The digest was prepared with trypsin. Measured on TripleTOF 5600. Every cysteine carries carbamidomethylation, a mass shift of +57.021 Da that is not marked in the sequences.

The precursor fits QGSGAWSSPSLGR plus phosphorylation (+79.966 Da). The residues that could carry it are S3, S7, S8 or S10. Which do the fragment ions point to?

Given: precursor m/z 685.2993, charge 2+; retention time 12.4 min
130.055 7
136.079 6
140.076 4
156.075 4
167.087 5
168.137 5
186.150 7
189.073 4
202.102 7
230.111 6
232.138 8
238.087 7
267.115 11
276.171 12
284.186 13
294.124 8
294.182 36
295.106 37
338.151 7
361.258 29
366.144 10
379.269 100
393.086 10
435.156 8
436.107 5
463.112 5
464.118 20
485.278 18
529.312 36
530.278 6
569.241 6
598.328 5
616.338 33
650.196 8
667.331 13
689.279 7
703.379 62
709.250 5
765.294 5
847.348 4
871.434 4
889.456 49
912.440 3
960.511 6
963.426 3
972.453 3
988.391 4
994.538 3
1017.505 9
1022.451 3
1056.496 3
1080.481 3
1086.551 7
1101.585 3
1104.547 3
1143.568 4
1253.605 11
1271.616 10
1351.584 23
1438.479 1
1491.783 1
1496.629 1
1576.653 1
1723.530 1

The modification is assigned to S3: QGS[+79.9663]GAWSSPSLGR. A fit to y7 at 703.379, y8 at 889.456 and y10 at 1017.505 is obtained with S3 and not with S7. A fit to y6 at 616.338, y7 at 703.379 and y8 at 889.456 is obtained with S3 and not with S8. The fragment evidence, y5 at 529.312, y7 at 703.379 and y8 at 889.456, agrees with S3 but not with S10.

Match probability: 99%
Identified fragments: 232.138 (y2), 393.086 (b4-NH3), 464.118 (b5-NH3), 529.312 (y5), 569.241 (b6-H3PO4), 598.328 (y6-H2O), 616.338 (y6), 650.196 (b6-NH3), 703.379 (y7), 871.434 (y8-H2O), 889.456 (y8), 1017.505 (y10), 1086.551 (y11-H3PO4), 1143.568 (y12-H3PO4)